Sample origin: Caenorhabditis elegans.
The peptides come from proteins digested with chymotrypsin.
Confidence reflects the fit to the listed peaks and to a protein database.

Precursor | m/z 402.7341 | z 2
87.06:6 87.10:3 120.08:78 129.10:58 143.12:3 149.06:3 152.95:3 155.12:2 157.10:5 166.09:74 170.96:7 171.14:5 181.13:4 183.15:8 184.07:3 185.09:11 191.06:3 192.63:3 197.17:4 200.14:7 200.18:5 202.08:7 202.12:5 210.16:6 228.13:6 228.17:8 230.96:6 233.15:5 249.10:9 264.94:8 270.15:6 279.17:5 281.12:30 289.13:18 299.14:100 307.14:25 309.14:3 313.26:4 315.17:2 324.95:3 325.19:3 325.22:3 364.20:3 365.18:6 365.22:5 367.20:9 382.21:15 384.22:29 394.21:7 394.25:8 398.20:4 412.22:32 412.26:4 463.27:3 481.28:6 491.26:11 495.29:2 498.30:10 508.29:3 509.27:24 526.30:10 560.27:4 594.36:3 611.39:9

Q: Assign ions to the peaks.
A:
166.09: y1
279.17: y2
228.17: b2
325.22: b3
412.26: b4
526.30: b5
560.27: y5-NH3
210.16: b2-H2O
394.25: b4-H2O
508.29: b5-H2O
509.27: b5-NH3
200.18: a2
498.30: a5
281.12: internal PSN-H2O
299.14: internal PSN
315.17: internal SNL
398.20: internal VPSN
412.22: internal PSNL
87.06: immonium N
120.08: immonium F

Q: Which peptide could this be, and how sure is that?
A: KVPSNLF
ID confidence: 99%

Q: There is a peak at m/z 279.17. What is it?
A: Assignment for m/z 279.17: y2, i.e. the last 2 residues (LF), charge 1+.

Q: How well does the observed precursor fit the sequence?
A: The m/z should be 402.7343 in theory, so the error is -0.6 ppm.